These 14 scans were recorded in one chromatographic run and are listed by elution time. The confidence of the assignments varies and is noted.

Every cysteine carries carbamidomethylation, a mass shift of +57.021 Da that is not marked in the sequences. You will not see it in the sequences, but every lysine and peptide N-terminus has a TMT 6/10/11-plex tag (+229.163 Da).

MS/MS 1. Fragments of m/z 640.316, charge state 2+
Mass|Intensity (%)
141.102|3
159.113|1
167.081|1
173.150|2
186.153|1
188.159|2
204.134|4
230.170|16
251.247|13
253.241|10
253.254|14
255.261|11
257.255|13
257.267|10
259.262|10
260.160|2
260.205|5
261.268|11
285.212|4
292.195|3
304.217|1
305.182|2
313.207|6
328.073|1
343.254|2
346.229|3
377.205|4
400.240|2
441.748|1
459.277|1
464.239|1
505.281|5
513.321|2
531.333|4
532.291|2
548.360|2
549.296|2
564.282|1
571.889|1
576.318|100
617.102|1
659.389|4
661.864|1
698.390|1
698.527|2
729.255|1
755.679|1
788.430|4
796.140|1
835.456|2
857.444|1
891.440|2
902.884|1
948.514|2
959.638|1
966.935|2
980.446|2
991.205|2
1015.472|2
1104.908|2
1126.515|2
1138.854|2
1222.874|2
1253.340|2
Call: unknown

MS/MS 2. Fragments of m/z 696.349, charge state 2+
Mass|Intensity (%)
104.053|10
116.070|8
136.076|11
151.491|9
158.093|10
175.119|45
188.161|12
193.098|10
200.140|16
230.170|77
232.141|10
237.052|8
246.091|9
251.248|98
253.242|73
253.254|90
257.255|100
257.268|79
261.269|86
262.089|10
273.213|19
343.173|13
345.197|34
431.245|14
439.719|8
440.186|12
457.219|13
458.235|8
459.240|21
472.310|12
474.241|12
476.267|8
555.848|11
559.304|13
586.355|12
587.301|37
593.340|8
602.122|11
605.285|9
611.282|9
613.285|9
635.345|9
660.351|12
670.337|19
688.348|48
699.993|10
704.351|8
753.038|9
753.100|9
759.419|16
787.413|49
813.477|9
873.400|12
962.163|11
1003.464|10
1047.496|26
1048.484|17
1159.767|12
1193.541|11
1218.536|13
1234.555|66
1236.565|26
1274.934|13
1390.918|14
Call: DNQTVMNNAR (95%)
Chemical formula: C52[13C]4H95N18[15N]O20S; Calculated monoisotopic mass: 1390.6826 Da; Source protein: Transmembrane protein (MGAL_10B020226, A0A8B6D0A8)
Annotated peaks: 230.17 (tag ion), 787.41 (b5), 688.35 (b4), 175.12 (y1), 587.30 (b3), 345.20 (b1), 1047.50 (y9), 459.24 (b2), 670.34 (b4-H2O), 759.42 (a5), 431.25 (a2), 559.30 (a3), 457.22 (y4-NH3), 343.17 (y3-NH3), 660.35 (a4), 474.24 (y4), 158.09 (y1-NH3), 104.05 (M immonium), 605.29 (y5), 704.35 (y6)

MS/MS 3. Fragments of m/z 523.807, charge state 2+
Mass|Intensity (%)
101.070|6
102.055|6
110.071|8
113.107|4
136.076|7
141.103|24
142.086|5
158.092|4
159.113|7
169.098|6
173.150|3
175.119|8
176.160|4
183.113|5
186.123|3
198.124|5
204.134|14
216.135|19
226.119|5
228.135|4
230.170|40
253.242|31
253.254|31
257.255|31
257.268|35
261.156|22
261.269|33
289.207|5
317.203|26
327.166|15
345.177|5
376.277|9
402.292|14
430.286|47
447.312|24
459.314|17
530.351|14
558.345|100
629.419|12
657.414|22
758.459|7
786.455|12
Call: unidentified

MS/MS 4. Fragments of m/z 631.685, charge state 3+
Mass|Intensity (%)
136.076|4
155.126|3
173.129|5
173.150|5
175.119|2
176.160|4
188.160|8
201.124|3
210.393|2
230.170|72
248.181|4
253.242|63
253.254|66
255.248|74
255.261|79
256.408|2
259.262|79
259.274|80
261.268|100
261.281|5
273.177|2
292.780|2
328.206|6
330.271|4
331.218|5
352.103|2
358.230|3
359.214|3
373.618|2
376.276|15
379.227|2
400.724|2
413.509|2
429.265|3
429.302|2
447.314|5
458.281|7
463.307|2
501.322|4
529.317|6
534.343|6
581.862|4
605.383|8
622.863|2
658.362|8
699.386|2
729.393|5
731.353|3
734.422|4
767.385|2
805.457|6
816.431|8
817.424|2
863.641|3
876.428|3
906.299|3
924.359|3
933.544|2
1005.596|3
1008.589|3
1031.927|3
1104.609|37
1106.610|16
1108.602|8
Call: no reliable match

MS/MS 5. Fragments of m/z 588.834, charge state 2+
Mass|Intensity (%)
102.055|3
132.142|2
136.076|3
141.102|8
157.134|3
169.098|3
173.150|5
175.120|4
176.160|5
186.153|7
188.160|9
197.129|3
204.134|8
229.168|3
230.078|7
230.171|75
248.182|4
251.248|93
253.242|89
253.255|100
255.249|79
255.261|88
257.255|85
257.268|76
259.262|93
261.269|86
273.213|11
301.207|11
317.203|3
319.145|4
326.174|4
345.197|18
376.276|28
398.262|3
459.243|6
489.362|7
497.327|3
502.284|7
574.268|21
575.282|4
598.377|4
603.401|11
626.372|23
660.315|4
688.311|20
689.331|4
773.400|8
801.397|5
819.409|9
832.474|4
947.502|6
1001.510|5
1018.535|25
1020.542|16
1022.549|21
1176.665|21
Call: DGDGNLK (55%)
Annotated peaks: 230.17 (tag ion), 376.28 (y1), 574.27 (b4), 1176.67 (parent), 688.31 (b5), 345.20 (b1), 603.40 (y3), 773.40 (a6), 489.36 (y2), 801.40 (b6), 660.32 (a5), 832.47 (y6), 317.20 (a1)

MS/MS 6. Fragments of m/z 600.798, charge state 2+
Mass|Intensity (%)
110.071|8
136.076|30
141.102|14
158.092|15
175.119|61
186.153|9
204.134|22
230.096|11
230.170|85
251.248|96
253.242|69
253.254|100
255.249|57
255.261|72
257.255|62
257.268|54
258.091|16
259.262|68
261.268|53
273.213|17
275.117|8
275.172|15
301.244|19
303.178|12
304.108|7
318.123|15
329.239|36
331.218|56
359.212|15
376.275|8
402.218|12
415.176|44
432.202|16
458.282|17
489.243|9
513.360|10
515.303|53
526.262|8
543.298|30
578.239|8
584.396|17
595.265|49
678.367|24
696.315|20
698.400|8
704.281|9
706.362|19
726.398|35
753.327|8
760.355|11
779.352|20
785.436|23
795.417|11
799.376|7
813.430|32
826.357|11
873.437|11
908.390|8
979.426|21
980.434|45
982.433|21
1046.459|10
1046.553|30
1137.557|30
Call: GDYCTISR (35%)
Annotated peaks: 230.17 (tag ion), 175.12 (y1), 136.08 (Y immonium), 158.09 (y1-NH3), 402.22 (b2), 826.36 (b5), 799.38 (y6)
Another precursor seems to contribute: VIAAEGEQR (2+), giving 303.18 (y2), 489.24 (y4), 513.36 (b3), 584.40 (b4), 760.36 (y7), 873.44 (y8)

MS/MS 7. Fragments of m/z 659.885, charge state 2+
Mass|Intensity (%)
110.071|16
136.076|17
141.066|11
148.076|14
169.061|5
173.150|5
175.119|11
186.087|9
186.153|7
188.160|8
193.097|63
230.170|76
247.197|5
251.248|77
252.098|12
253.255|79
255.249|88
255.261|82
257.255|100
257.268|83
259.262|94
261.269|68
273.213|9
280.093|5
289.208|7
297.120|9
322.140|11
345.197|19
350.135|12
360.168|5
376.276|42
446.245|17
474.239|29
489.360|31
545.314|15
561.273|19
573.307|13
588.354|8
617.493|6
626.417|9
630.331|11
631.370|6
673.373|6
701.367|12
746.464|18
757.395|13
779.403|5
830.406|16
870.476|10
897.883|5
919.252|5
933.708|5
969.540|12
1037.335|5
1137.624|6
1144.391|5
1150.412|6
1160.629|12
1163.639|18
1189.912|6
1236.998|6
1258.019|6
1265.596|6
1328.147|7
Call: DEVGAELK (90%)
Chemical formula: C52[13C]8H101N11[15N]2O19; Calculated monoisotopic mass: 1317.7546 Da; Source protein: Xaa-Pro aminopeptidase (MGAL_10B073646, A0A8B6FBV0)
Annotated peaks: 230.17 (tag ion), 376.28 (y1), 489.36 (y2), 474.24 (b2), 345.20 (b1), 746.46 (y5), 446.25 (a2), 830.41 (b6), 545.31 (a3), 573.31 (b3), 701.37 (b5), 630.33 (b4), 673.37 (a5)

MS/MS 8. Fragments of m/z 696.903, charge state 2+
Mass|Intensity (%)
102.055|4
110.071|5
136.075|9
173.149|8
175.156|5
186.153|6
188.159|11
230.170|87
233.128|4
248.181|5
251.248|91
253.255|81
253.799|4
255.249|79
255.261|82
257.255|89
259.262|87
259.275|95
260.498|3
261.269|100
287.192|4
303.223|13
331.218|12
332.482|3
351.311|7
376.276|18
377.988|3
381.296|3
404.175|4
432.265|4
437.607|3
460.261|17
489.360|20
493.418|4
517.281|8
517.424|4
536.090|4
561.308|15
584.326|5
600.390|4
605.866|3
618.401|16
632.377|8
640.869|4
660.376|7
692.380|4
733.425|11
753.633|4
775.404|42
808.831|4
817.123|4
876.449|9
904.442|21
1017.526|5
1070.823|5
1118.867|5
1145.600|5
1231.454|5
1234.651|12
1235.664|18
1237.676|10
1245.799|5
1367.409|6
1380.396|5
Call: TETVDELK (98%)
Chemical formula: C55[13C]8H107N11[15N]2O21; Calculated monoisotopic mass: 1391.7914 Da; Source protein: non-specific serine/threonine protein kinase (MGAL_10B038689, A0A8B6E8L2)
Annotated peaks: 230.17 (tag ion), 775.40 (b5), 904.44 (b6), 489.36 (y2), 376.28 (y1), 460.26 (b2), 618.40 (y3), 561.31 (b3), 303.22 (a1), 331.22 (b1), 733.43 (y4), 876.45 (a6), 632.38 (a4), 660.38 (b4), 1017.53 (b7), 432.27 (a2), 600.39 (y3-H2O), 102.06 (E immonium)

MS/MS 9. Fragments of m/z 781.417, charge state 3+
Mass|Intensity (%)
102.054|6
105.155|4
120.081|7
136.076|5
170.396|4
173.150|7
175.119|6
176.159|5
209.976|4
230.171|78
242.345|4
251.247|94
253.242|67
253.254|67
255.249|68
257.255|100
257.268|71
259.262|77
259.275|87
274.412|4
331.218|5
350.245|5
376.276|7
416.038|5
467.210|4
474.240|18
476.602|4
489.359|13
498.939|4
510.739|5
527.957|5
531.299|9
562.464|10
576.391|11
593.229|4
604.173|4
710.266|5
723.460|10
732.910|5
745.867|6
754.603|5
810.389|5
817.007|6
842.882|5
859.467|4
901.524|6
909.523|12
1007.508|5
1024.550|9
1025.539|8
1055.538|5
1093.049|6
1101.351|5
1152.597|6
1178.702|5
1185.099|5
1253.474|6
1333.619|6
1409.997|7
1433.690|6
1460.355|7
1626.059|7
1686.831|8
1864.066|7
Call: EDKTEEQDGEFSKI (90%)
Chemical formula: C93[13C]12H167N20[15N]3O36; Calculated monoisotopic mass: 2341.2258 Da; Source protein: ADP-ribosylation factor-like protein 15 (MGAL_10B050764, A0A8B6G0G1)
Annotated peaks: 230.17 (tag ion), 474.24 (b2), 489.36 (y2), 909.52 (y6), 576.39 (y3), 723.46 (y4), 1024.55 (y7), 531.30 (b5++), 120.08 (F immonium), 102.05 (E immonium), 1433.69 (b8), 745.87 (b9++), 1152.60 (y8), 1007.51 (y7-NH3), 331.22 (a1), 810.39 (b10++)

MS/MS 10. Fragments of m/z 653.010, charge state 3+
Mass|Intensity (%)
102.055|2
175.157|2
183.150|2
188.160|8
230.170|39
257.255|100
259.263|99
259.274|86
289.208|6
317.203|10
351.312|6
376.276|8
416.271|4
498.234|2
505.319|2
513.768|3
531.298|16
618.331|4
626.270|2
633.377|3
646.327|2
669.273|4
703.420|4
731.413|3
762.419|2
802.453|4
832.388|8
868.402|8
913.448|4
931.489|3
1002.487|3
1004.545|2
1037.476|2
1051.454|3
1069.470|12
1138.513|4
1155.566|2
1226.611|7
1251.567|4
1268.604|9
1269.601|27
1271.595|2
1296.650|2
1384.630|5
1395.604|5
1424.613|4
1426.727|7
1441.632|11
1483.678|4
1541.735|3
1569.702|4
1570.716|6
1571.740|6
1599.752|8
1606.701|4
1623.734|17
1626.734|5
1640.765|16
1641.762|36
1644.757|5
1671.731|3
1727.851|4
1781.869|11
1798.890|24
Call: unidentified

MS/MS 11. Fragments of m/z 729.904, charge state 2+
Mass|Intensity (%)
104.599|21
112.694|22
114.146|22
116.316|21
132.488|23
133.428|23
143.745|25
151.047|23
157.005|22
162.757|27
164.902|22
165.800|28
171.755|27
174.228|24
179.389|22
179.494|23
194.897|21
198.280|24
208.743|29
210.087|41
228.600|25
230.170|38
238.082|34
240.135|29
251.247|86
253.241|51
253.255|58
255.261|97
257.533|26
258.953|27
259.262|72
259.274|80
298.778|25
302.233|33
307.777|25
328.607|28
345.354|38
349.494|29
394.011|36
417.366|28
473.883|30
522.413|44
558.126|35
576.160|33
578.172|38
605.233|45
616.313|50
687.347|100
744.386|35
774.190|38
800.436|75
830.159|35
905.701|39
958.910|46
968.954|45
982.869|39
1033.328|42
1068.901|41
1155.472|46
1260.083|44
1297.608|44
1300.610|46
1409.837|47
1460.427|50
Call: unassigned

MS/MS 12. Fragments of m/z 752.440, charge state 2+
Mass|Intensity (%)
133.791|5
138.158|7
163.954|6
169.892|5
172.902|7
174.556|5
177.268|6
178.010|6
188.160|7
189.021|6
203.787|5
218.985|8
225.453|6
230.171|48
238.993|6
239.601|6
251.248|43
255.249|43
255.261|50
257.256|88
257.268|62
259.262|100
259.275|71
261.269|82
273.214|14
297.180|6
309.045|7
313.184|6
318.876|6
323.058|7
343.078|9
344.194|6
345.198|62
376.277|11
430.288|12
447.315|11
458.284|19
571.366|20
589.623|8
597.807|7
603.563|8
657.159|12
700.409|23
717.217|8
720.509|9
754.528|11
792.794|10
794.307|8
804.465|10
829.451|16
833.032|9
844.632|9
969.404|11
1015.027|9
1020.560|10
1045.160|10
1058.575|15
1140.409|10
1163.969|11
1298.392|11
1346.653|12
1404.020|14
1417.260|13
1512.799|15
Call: DILEEVEAK (85%)
Chemical formula: C61[13C]8H116N12[15N]2O22; Calculated monoisotopic mass: 1502.8598 Da; Source protein: Piezo-type mechanosensitive ion channel component (MGAL_10B036906, A0A8B6E403)
Annotated peaks: 345.20 (b1), 230.17 (tag ion), 700.41 (b4), 571.37 (b3), 458.28 (b2), 829.45 (b5), 430.29 (a2), 447.32 (y2), 376.28 (y1), 804.47 (y5)

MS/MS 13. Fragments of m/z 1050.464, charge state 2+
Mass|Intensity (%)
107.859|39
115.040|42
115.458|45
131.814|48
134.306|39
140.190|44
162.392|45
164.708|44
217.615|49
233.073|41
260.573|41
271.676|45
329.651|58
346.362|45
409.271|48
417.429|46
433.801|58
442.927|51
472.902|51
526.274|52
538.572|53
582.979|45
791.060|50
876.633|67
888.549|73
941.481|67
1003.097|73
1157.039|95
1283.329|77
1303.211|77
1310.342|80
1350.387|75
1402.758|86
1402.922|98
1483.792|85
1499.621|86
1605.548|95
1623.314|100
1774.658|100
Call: unknown

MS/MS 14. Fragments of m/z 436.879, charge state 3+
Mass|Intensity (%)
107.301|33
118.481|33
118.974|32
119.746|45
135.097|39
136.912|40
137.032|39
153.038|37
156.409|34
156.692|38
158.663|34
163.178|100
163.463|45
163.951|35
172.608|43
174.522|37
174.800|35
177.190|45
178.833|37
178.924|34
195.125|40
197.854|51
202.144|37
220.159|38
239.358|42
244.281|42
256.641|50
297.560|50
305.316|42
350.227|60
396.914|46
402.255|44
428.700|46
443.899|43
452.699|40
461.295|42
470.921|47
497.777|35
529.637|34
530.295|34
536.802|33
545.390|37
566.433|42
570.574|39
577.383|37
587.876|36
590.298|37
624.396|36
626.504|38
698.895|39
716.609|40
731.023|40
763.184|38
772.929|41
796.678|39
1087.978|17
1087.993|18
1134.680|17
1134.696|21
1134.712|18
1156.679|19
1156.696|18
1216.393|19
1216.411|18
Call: unassigned

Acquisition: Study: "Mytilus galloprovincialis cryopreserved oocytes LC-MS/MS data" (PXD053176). The sample was prepared from Mytilus galloprovincialis. Conditions of this sample: material: oocytes; multiplexed conditions: seawater control, DMSO 1.5 M, ethylene glycol 1.5 M, each cryoprotectant with flash freezing or monitored slow freezing; fraction: 2. Cleaved with trypsin. Mass spectrometer: LTQ Orbitrap Elite.